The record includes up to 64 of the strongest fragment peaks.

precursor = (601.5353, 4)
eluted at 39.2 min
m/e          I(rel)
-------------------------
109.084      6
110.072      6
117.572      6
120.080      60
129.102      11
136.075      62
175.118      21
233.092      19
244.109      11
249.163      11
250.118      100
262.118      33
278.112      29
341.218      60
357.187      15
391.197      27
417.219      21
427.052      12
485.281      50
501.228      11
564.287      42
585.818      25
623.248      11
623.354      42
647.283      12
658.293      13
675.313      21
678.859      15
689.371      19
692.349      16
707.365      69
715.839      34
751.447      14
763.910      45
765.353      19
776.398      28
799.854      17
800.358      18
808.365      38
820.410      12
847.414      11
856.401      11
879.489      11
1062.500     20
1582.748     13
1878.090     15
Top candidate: FNLGDQLSSNQHNQQQFQNR, 90%
Modified residues: none | Calculated mass: 2402.1112 Da | Precursor neutral mass: 2402.112 Da | Order not fixed by the main ion series: F1-N2, L3-Q6, S8-H12, N13-Q14, Q18-N19
Fragment annotation: H immonium at 110.07, F immonium at 120.08, y1 at 175.12, b2-H2O at 244.11, b2 at 262.12, b3-H2O at 357.19, y3 at 417.22, y4 at 564.29, b6-NH3 at 658.29, b6 at 675.31, y5 at 692.35, y13-NH3++ at 799.85, y13-NH3++ iso1 at 800.36, y13++ at 808.37, y6 at 820.41, b15++ at 856.40, y8 at 1062.50

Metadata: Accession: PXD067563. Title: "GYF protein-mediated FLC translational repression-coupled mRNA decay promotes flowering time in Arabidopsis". Sample: Arabidopsis thaliana. Conditions of this sample: material: seedlings; time: 1 week old; genotype: gyf-1 complemented with pGYF1-GYF1-GFP; treatment: GFP-Trap pull-down; extract: GFP-Trap immunoprecipitate, on-bead digest. The digest was prepared with trypsin. Peptides were fragmented with HCD and the spectra were recorded on Orbitrap Eclipse.